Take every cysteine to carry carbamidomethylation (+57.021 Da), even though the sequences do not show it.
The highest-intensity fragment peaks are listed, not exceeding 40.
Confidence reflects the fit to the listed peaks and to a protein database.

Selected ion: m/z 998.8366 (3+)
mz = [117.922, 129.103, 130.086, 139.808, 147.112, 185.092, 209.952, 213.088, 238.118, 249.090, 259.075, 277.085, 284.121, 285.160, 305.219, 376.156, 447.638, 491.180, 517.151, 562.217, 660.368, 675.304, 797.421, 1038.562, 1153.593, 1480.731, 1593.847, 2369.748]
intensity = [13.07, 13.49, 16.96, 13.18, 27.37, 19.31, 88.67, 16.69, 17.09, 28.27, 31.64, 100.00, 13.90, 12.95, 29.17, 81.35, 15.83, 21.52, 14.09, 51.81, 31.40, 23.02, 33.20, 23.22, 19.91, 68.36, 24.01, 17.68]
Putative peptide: M(ox)EVDAIVNAANSGLLGGGGVDGAIHGAGGSAIK (confidence 0.90)
Modified residues: oxidation on M1; Calculated mass: 2993.4876 Da; Explained intensity: 71%; Backbone bonds with an ion: 12 of 32; Neutral mass: 2993.488 Da
Peak identities: 129.103 = y1-H2O | 130.086 = y1-NH3 | 147.112 = y1 | 213.088 = b2-CH4SO | 249.090 = a2 | 259.075 = b2-H2O | 277.085 = b2 | 376.156 = b3 | 491.180 = b4 | 562.217 = b5 | 660.368 = y8 | 675.304 = b6 | 797.421 = y9 | 1038.562 = y12 | 1153.593 = y13 | 1480.731 = y18 | 1593.847 = y19

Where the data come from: The material is from Cupriavidus necator H16. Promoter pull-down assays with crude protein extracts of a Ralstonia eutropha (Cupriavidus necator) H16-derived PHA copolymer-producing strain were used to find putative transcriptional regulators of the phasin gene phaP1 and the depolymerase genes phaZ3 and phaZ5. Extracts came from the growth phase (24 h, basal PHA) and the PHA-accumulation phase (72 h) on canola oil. Sample conditions: strain: Re2058/pCB113 (derived from H16); material: promoter pull-down eluate from crude protein extract; medium: mineral salts medium with canola oil and urea; treatment: promoter DNA pull-down. For digestion, trypsin was used. Instrument for these spectra: Q Exactive HF. Note that fragments of known charge are reported as if singly charged.